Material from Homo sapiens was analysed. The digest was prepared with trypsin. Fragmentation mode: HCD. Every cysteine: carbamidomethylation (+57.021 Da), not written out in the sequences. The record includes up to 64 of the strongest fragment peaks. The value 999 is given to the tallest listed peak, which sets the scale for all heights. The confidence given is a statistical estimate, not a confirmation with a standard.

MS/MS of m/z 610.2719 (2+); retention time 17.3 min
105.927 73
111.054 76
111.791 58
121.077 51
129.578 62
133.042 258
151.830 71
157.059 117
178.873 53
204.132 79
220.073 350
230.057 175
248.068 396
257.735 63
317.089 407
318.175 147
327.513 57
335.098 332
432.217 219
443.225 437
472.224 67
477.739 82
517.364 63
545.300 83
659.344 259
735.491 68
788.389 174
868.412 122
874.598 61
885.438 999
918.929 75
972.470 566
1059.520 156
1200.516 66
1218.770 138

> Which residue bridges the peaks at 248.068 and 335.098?
A gap of 87.030 fits serine (S), residue mass 87.032.

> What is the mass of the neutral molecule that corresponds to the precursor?
Applying (m/z − 1.00728) × 2 yields 1218.529 Da.

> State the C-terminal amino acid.
K, that is, lysine.

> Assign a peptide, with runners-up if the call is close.
CSSPENINNGK
Posterior probability: 0.99

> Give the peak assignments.
y2 = 204.132 | y3 = 318.175 | y4 = 432.217 | y5 = 545.300 | y6 = 659.344 | y7 = 788.389 | y8 = 885.438 | y8++ = 443.225 | y9 = 972.470 | b2 = 248.068 | b3 = 335.098 | y8-NH3 = 868.412 | y9-H2O++ = 477.739 | b2-H2O = 230.057 | b3-H2O = 317.089 | a1 = 133.042 | a2 = 220.073